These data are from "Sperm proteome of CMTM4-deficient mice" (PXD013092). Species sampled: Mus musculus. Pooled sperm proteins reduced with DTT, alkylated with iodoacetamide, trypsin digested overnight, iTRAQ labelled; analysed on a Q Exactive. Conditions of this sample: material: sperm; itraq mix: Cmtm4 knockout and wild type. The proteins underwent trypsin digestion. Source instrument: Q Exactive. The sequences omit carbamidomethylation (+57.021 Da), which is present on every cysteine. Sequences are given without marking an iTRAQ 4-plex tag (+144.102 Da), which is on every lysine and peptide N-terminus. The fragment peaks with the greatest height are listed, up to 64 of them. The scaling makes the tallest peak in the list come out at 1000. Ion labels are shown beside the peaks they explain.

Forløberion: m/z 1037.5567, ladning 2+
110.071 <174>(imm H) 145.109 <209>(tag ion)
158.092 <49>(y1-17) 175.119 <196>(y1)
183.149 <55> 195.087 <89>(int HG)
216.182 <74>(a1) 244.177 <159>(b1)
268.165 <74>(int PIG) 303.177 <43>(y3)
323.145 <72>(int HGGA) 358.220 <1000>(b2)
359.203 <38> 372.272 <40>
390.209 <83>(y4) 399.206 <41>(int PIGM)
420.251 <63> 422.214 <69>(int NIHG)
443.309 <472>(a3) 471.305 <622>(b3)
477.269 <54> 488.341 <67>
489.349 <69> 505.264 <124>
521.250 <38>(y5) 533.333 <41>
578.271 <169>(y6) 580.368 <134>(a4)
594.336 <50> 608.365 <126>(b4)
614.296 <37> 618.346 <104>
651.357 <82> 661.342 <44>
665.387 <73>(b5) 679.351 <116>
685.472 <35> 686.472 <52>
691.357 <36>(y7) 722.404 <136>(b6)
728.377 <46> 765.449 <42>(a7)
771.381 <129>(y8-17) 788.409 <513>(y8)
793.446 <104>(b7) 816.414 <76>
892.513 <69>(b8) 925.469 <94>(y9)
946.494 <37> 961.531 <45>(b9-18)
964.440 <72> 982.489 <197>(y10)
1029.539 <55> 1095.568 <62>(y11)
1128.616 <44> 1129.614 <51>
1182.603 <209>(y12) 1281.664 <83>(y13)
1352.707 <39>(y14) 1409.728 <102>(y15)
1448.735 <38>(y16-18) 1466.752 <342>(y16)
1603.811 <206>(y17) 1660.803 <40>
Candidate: VNIHGGAVSLGHPIGMSGAR
Chance of being right: 0.99
Mods: only the fixed ones
Molecular formula: C86[13C]3H148N29[15N]O25S
Precursor mass error: -1.7 ppm
Backbone bonds with an ion: 18 of 19
Protein match: Acetyl-CoA acetyltransferase, mitochondrial (Acat1, Q8QZT1)
Position in protein: 371-390
Order not shown by the fragments: G18-A19